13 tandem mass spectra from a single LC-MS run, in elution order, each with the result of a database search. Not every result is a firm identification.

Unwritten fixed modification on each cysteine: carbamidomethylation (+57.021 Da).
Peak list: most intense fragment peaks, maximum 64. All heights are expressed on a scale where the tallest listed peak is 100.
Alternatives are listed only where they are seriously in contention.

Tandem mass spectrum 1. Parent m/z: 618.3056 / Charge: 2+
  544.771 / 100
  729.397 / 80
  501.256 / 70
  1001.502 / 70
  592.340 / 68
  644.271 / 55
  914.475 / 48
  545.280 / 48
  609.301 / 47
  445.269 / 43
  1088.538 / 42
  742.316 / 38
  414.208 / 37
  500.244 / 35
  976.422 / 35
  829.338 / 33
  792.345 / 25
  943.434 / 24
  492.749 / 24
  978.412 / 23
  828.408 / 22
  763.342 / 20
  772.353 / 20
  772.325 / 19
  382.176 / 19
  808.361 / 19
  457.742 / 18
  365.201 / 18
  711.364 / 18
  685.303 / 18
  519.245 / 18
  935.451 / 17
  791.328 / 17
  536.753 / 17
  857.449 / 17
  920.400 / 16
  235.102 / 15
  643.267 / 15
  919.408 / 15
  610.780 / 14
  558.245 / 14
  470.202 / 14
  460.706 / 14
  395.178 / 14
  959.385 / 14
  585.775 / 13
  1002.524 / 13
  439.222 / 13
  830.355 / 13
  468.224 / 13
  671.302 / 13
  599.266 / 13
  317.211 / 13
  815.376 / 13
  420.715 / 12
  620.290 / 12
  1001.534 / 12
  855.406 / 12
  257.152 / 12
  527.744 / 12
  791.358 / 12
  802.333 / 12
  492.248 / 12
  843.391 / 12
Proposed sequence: FSSGQHFQGIK
Confidence: very high
Could also be: none
Labelled peaks: y10++ 544.771, y6+ 729.397, y9++ 501.256, y9+ 1001.502, y5+ 592.340, b6+ 644.271, y8+ 914.475, prec-H2O++ 609.301, y4+ 445.269, y10+ 1088.538, b9+ 976.422, y9-NH3++ 492.749, a7+ 763.342, y8++ 457.742, y6++ 365.201, b7+ 791.328, b10-NH3++ 536.753, y7+ 857.449, b2+ 235.102, b8+ 919.408, b9-NH3+ 959.385, y3+ 317.211, y7-NH3++ 420.715, y9-H2O++ 492.248

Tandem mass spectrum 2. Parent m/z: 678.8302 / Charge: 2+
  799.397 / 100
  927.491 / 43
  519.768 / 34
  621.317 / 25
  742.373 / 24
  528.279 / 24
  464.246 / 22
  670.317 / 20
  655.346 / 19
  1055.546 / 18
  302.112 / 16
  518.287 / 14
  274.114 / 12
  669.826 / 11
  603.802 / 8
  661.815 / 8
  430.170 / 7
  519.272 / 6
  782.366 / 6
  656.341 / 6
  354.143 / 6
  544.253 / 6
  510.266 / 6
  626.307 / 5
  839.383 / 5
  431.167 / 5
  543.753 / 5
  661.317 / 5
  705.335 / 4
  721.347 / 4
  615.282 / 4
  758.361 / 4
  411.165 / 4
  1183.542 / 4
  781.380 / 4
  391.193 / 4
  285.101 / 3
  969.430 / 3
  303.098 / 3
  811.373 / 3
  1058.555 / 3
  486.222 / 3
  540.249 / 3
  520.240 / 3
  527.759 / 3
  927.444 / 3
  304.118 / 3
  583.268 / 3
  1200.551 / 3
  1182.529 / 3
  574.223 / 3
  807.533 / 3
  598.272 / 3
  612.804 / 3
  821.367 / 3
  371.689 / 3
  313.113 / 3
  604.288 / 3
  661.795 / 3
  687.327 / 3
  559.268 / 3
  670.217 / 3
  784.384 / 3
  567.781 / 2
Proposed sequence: DWQKGSHELTR
Confidence: very high
Could also be: none
Labelled peaks: y7+ 799.397, y8+ 927.491, y9-NH3++ 519.768, y10++ 621.317, y6+ 742.373, y9++ 528.279, y8++ 464.246, prec-NH3++ 670.317, y5+ 655.346, y9+ 1055.546, b2+ 302.112, y4+ 518.287, a2+ 274.114, prec-H2O++ 669.826, b3+ 430.170, y9-H2O++ 519.272, y7-NH3+ 782.366, b5+ 615.282, b10+ isotope 1183.542, y7-H2O+ 781.380, y7-H2O++ 391.193, b4-H2O+ 540.249, b10-NH3++ 583.268, b10+ 1182.529, y10-NH3++ 612.804, b7-H2O+ 821.367, y6++ 371.689

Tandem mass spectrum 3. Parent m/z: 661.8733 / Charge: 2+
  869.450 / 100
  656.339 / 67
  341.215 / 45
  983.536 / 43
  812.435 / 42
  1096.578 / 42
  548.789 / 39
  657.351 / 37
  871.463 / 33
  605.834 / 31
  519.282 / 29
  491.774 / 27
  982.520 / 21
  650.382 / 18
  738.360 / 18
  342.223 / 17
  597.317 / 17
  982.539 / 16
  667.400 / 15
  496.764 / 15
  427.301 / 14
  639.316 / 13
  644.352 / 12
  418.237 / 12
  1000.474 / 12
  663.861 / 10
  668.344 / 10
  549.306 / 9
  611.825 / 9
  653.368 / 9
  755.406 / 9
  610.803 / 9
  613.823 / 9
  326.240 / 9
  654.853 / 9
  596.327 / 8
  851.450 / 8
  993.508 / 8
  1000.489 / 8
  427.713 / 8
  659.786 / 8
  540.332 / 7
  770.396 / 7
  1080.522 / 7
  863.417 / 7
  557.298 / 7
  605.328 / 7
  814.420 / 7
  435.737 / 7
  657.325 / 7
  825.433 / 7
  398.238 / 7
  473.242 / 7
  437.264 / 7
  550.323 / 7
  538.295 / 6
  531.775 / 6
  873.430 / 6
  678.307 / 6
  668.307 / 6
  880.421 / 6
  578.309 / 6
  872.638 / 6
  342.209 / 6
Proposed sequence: ILNLGGVHTTAAR
Confidence: very high
Could also be: none
Labelled peaks: y9+ 869.450, y6+ 656.339, b3+ 341.215, y8+ 812.435, y11+ 1096.578, y11++ 548.789, y5+ 519.282, y10++ 491.774, b7-NH3+ 650.382, y10+ 982.539, b7+ 667.400, y6-NH3+ 639.316, y4+ 418.237, prec-NH3++ 653.368, y7+ 755.406, y12-H2O++ 596.327, y9-H2O+ 851.450, y12++ 605.328, internal LNLG 398.238, b4-NH3+ 437.264, b6-H2O+ 550.323

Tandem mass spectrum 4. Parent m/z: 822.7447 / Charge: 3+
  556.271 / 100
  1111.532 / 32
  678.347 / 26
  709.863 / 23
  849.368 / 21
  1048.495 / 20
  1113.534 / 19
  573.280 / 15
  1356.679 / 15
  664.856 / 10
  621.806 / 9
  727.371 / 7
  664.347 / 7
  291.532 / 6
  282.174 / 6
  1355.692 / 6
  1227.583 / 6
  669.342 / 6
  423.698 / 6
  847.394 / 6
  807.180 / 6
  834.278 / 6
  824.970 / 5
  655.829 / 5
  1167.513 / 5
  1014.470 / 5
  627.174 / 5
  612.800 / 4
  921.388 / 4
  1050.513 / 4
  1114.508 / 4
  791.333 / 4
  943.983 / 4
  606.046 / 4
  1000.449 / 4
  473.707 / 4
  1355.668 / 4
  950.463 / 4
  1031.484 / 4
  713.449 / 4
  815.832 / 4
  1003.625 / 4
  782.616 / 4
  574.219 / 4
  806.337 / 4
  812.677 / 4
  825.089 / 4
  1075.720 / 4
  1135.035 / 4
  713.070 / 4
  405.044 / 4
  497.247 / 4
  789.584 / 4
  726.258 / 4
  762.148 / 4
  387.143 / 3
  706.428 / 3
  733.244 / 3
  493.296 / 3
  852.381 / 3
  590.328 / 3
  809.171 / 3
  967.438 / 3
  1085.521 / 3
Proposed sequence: AKPPPGGGEQEPPLPPAPQDVEMK
Confidence: high
Could also be: none
Labelled peaks: y10++ 556.271, y10+ 1111.532, b14++ 678.347, y13++ 709.863, b11+ 1048.495, b12++ 573.280, b13++ 621.806, b14+ 1355.692, b14-H2O++ 669.342, y7++ 423.698, y9+ 1014.470, b13-H2O++ 612.800, b11-NH3+ 1031.484, y21++ 1085.521

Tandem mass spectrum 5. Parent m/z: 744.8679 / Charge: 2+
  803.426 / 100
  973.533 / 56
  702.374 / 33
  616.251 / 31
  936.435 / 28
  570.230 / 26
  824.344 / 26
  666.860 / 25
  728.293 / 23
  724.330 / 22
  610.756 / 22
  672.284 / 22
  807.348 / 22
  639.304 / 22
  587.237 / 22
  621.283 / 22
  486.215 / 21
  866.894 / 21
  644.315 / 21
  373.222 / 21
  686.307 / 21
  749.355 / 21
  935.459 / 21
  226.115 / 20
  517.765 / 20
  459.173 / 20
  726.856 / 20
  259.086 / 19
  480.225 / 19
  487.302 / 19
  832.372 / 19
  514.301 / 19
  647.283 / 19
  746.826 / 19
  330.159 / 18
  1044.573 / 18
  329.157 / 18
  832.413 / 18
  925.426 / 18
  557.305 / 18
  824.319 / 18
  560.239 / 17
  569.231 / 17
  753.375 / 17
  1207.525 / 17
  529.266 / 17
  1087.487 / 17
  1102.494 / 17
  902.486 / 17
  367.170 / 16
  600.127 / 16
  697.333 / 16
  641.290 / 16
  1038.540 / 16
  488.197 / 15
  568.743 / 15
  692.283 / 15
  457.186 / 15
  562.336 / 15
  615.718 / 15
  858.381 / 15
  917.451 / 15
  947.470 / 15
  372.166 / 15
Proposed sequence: EEWAAVTLQSQAR
Confidence: high
Could also be: none
Labelled peaks: y7+ 803.426, y9+ 973.533, y6+ 702.374, b5+ 587.237, b6+ 686.307, b2+ 259.086, y10+ 1044.573, b5-H2O+ 569.231, y8+ 902.486

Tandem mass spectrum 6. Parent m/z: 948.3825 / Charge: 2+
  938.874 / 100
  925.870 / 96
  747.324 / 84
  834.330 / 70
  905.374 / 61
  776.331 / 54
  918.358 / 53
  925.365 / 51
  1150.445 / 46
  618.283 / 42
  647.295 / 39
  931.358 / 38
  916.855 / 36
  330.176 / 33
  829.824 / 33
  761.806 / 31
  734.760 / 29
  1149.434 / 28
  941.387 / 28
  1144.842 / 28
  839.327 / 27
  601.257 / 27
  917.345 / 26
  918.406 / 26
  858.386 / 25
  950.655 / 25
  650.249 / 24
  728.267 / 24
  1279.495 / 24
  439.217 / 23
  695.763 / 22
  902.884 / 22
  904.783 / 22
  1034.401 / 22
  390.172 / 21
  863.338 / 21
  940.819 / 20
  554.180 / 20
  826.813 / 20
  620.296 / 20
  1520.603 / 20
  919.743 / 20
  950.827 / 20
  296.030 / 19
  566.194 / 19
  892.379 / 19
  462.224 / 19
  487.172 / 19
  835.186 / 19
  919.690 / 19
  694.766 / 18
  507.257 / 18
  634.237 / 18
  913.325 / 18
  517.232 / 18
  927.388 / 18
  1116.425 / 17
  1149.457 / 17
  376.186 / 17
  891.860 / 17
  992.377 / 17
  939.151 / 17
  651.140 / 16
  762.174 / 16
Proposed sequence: DLFNQEDEEEEDEVR
Confidence: very high
Could also be: none
Labelled peaks: b6+ 747.324, y13++ 834.330, y7+ 905.374, y6+ 776.331, b5+ 618.283, y5+ 647.295, b5-NH3+ 601.257, y8+ 1034.401, internal FNQ 390.172, y12+ 1520.603, internal NQED 487.172, y11-H2O++ 694.766, y9+ 1149.457, b3+ 376.186

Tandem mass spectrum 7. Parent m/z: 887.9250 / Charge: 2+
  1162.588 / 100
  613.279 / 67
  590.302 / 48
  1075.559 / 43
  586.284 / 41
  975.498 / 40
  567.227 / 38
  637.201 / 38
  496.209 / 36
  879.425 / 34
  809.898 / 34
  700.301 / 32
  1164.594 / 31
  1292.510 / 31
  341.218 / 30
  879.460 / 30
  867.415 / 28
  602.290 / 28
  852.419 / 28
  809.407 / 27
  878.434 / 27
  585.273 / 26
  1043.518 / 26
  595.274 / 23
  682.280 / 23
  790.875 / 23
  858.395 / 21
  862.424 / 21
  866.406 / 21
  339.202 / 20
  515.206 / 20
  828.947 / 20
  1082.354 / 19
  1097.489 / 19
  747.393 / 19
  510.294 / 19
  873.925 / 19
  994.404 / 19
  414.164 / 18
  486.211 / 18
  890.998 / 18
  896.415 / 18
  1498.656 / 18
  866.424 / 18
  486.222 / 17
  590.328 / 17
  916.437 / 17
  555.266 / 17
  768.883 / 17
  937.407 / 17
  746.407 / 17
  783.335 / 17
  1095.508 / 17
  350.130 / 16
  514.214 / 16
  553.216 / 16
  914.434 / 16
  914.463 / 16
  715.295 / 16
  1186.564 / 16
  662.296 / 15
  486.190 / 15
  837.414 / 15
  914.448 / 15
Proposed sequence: TGPEEVSTLDGVQSDLK
Confidence: high
Could also be: none
Labelled peaks: y11+ 1162.588, b6+ 613.279, y10+ 1075.559, b5-H2O+ 496.209, prec-NH3++ 879.425, b7+ 700.301, b6-H2O+ 595.274, b15-NH3+ 1498.656, a5+ 486.222, y7+ 746.407, b5+ 514.214, y16++ 837.414, b9+ 914.448

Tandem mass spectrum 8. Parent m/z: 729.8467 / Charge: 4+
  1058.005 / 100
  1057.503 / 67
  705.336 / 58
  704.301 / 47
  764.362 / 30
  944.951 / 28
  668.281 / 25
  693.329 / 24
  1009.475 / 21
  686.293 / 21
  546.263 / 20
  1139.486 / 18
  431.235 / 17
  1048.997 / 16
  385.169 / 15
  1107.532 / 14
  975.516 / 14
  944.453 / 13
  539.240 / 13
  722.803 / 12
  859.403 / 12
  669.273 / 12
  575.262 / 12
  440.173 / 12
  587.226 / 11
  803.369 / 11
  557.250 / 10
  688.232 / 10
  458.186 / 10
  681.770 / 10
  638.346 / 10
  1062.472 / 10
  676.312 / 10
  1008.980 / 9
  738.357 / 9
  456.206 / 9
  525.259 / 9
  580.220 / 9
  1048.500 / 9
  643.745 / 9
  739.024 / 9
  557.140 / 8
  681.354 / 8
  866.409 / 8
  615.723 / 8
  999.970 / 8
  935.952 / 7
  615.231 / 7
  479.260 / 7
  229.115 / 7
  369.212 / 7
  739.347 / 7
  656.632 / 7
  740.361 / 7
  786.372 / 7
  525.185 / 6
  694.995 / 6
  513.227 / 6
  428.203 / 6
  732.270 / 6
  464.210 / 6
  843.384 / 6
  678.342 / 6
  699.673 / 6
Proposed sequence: VEGSTTEVPEGLQLHTVGCGTAFDFHK
Confidence: high
Could also be: none
Labelled peaks: y19++ isotope 1058.005, y19++ 1057.503, y19+++ 705.336, b7+ 704.301, y6+ 764.362, y17++ isotope 944.951, y5+ 693.329, y18++ isotope 1009.475, b7-H2O+ 686.293, y4+ 546.263, y10+ 1139.486, y3+ 431.235, y19-NH3++ 1048.997, y17++ 944.453, y15++ 859.403, b6+ 575.262, b8+ 803.369, b6-H2O+ 557.250, internal PEGLQL 638.346, y5-NH3+ 676.312, y18++ 1008.980, y20+++ 738.357, b5-H2O+ 456.206, internal PEGLQ 525.259, y19-H2O++ 1048.500, y18-H2O++ 999.970, y17-NH3++ 935.952, b2+ 229.115, y14-H2O++ 786.372

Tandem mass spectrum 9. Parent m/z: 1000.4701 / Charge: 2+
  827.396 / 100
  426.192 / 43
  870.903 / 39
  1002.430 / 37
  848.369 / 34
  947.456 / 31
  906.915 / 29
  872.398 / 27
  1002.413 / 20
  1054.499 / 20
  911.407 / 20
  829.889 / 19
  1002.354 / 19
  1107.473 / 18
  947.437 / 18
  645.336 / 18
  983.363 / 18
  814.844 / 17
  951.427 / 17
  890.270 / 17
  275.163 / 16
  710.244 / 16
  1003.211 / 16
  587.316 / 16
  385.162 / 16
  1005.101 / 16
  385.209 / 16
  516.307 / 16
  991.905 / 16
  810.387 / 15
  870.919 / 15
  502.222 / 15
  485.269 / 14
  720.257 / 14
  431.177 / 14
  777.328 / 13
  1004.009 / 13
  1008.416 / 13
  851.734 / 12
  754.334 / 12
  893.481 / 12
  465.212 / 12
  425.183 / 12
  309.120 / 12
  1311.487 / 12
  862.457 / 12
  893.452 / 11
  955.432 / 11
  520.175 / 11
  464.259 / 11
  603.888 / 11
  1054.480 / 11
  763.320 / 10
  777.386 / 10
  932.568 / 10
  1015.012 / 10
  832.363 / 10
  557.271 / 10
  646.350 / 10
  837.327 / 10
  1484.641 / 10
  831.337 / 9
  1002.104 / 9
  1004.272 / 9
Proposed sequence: TSASPGEFAVCFTELQQK
Confidence: high
Could also be: none
Labelled peaks: y14++ 827.396, b5-H2O+ 426.192, b9+ 848.369, b10+ 947.456, b11+ 1107.473, y4+ 516.307, y15++ 870.919, b8+ 777.328, y7+ 893.481, b14+ 1484.641

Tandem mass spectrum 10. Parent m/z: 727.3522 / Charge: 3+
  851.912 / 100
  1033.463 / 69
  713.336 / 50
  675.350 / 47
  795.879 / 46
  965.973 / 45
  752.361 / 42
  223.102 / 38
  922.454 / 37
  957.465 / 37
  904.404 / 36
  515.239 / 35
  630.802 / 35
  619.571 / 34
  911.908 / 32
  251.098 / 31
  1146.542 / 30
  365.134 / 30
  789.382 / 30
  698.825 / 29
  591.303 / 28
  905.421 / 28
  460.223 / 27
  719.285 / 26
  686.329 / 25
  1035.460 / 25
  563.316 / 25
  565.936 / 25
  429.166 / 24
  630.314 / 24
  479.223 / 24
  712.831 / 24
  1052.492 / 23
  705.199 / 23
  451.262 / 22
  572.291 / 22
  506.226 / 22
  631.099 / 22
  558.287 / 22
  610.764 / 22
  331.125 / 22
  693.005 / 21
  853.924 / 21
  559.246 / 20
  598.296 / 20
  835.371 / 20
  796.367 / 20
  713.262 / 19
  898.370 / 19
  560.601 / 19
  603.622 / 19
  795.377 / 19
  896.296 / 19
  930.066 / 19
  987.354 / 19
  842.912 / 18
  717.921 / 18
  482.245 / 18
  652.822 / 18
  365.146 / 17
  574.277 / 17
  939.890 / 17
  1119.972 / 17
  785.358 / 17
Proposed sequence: SYNILSQDLLEDNSHLYR
Confidence: very high
Could also be: none
Labelled peaks: y14++ 851.912, y8+ 1033.463, y5+ 675.350, a2+ 223.102, b8-NH3+ 904.404, b2+ 251.098, y9+ 1146.542, b7-NH3+ 789.382, b5+ 591.303, b4-H2O+ 460.223, a5+ 563.316, y10++ 630.314, y3+ 451.262, y13++ 795.377, y14-H2O++ 842.912, b3+ 365.146, b5-NH3+ 574.277

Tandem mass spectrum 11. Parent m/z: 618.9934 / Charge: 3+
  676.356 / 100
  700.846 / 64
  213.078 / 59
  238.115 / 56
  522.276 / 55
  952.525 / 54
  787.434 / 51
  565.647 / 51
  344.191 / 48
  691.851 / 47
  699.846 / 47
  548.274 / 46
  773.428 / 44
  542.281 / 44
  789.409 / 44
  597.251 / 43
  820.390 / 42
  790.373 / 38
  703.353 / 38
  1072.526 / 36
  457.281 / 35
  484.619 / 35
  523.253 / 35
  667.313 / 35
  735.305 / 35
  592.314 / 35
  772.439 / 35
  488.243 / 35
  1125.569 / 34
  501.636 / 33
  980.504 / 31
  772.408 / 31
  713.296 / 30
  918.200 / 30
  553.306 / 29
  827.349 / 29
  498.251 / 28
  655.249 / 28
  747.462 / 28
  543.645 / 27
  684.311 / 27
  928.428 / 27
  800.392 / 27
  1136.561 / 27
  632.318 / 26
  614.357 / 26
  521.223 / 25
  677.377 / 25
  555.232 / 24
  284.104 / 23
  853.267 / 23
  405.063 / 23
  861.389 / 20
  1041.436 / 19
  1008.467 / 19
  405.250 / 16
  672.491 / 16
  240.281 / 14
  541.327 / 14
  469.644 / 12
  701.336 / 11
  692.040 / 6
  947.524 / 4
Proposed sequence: FVPLPASANWASGLTPAR
Confidence: low
Could also be: none
Labelled peaks: b3+ 344.191, y14++ 699.846, y10+ 1072.526, b4+ 457.281, y8+ 772.439, y11-H2O+ 1125.569, b11-H2O+ 1136.561, y6+ 614.357

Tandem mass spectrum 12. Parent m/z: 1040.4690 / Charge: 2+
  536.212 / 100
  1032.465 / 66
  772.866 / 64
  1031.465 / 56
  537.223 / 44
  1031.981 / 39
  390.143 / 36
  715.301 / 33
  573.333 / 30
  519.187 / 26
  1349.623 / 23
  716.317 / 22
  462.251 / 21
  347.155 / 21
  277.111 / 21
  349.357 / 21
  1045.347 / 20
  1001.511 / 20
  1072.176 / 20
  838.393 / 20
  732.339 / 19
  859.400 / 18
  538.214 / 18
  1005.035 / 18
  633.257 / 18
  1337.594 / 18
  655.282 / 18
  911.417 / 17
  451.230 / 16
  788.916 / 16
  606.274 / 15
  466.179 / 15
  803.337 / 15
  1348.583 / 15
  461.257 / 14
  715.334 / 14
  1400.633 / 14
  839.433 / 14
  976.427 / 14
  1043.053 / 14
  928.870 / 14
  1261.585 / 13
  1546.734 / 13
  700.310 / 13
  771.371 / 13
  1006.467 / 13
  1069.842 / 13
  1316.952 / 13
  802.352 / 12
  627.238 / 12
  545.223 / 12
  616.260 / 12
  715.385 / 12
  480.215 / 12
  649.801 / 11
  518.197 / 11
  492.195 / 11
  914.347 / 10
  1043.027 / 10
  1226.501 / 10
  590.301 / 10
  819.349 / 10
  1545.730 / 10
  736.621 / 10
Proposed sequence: QMFEPVSCTYTYLLGDR
Confidence: high
Could also be: none
Labelled peaks: b4+ 536.212, y13++ 772.866, prec-H2O++ 1031.465, prec-NH3++ 1031.981, b3-NH3+ 390.143, b6-NH3+ 715.301, y5+ 573.333, b4-NH3+ 519.187, b6+ 732.339, y12-H2O++ 715.334, y10+ 1261.585, b7-NH3+ 802.352, b4-H2O+ 518.197, b10-NH3+ 1226.501

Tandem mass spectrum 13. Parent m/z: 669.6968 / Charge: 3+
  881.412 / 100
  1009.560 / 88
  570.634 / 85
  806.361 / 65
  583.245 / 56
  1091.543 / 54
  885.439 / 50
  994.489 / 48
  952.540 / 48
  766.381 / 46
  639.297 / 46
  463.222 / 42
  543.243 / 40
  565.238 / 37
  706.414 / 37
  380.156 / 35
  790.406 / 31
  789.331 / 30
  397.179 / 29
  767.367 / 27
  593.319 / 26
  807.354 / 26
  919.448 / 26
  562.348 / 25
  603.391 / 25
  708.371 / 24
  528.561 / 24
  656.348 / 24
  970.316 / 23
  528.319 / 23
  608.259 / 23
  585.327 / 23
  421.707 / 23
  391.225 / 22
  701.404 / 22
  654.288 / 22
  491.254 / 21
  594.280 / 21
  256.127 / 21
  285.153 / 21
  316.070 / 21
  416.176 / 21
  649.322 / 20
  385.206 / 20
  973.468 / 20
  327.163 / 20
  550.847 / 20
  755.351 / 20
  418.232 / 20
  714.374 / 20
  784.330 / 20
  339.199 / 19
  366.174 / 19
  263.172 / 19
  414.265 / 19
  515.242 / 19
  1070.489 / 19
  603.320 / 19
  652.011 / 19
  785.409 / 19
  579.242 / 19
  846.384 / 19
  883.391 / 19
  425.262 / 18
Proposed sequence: QQGTQLQTIGFVLYSVPK
Confidence: high
Could also be: none
Labelled peaks: y9+ 1009.560, b8+ 885.439, y8+ 952.540, b7-H2O+ 766.381, b6-NH3+ 639.297, b5+ 543.243, y6+ 706.414, b4-H2O+ 397.179, b7-NH3+ 767.367, y5+ 593.319, b6+ 656.348

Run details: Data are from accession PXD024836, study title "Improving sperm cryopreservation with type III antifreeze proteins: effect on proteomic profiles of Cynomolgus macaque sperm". Conditions of this sample: organism: Macaca fascicularis; material: sperm. Digestion of the proteins employed trypsin. MS instrument: timsTOF Pro.